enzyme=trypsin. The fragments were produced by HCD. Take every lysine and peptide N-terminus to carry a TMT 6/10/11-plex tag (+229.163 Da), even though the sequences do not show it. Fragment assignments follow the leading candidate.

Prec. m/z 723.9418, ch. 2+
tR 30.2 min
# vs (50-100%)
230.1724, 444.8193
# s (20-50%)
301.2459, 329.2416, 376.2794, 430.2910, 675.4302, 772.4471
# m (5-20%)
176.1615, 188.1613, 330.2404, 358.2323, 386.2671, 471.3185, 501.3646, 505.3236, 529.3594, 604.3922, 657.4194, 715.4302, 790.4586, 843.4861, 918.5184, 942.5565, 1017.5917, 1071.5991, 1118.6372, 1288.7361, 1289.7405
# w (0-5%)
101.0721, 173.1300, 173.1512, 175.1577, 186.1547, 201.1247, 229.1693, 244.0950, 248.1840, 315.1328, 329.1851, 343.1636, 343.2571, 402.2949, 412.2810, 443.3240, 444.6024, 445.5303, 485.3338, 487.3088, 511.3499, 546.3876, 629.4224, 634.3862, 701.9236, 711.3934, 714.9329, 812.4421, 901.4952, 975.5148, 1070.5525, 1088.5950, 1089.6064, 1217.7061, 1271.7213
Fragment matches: 376.2794 -> y1 | 505.3236 -> y2 | 604.3922 -> y3 | 675.4302 -> y4 | 790.4586 -> y5 | 918.5184 -> y6 | 1017.5917 -> y7 | 1118.6372 -> y8 | 329.2416 -> b1 | 430.2910 -> b2 | 529.3594 -> b3 | 657.4194 -> b4 | 772.4471 -> b5 | 843.4861 -> b6 | 942.5565 -> b7 | 1071.5991 -> b8 | 487.3088 -> y2-18 | 901.4952 -> y6-17 | 412.2810 -> b2-18 | 511.3499 -> b3-18 | 301.2459 -> a1 | 402.2949 -> a2 | 501.3646 -> a3 | 629.4224 -> a4 | 714.9329 -> parent-18^2+ | 715.4302 -> parent-17^2+ | 173.1300 -> int TV-28 | 201.1247 -> int TV | 244.0950 -> int QD | 315.1328 -> int QDA | 329.1851 -> int TVQ | 343.1636 -> int VQD | 101.0721 -> Q immonium | 230.1724 -> cleaved tag
Putative IDs:
#1 VTVQDAVEK, 0.99
Bond coverage: 8 of 8 | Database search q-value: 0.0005 | Neutral mass: 1445.869 Da